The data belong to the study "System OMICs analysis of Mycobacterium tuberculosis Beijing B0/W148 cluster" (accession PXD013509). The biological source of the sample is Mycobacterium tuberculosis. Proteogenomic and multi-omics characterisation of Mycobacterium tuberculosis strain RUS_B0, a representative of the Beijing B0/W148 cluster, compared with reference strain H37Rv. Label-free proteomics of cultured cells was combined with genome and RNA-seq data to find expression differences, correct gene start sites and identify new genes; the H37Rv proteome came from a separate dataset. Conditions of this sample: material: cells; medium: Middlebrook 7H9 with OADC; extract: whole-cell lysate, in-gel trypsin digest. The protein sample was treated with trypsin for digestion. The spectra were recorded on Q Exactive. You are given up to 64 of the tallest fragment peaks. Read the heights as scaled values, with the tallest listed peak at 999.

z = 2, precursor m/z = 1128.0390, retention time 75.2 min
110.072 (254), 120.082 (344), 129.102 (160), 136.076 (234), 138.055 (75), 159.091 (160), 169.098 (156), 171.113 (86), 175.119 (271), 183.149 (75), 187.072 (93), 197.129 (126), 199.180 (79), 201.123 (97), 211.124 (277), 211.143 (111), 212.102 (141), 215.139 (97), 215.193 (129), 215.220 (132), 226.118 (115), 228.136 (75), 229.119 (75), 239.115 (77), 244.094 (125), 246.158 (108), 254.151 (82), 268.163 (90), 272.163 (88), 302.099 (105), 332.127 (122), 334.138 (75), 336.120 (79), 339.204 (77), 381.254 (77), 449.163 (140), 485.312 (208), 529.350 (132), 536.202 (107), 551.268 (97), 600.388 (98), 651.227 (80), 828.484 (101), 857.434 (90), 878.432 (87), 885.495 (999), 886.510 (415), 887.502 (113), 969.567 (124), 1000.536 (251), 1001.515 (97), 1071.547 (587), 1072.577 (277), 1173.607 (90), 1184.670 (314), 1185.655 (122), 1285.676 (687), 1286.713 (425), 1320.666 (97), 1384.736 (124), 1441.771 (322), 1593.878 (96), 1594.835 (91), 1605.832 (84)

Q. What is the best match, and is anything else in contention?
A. DSFGEDYGVTIADGPMAGLLAR (confidence 0.99)

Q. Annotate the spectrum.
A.
y9: 885.495
y13: 1285.676
y11: 1071.547
immonium F: 120.082
y15: 1441.771
y1: 175.119
y10: 1000.536
immonium Y: 136.076
y5: 529.350
int TI-H2O: 197.129
int ADG: 244.094
y14: 1384.736
b3-H2O: 332.127
y2: 246.158
b5: 536.202
int GED: 302.099
y8: 828.484
y6: 600.388
int TI: 215.139
int VT: 201.123
int GE: 187.072
int GL: 171.113
b6: 651.227
int DYG: 336.120
int FGE: 334.138